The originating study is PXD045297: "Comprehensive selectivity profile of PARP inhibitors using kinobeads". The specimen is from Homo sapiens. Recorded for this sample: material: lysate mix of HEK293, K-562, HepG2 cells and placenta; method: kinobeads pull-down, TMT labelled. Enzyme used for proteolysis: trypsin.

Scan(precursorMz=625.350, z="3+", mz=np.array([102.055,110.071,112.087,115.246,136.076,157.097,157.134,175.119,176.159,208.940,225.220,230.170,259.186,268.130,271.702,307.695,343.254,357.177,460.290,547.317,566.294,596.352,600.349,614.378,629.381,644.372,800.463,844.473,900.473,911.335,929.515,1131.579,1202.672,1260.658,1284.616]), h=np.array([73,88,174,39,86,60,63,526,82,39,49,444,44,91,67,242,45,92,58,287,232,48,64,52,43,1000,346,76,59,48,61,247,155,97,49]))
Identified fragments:
- 175.119: y1
- 460.290: y4
- 547.317: y5
- 644.372: y6
- 800.463: y8
- 929.515: y9
- 1260.658: y12
- 614.378: b3
- 307.695: b3^2+
- 844.473: b5
- 1131.579: b8
- 566.294: b8^2+
- 157.097: internal-GV
- 357.177: internal-PSTA
- 102.055: immonium E
- 112.087: immonium R-NH3
- 230.170: intact tag
First choice: (tmt)-RLDTETEGVPSTAIR, 0.90
Modified residues: a TMT 6/10/11-plex tag on the N-terminus; Calculated mass: 1873.0108 Da; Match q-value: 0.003; Protein's organism: Homo sapiens; Measured neutral mass: 1873.028 Da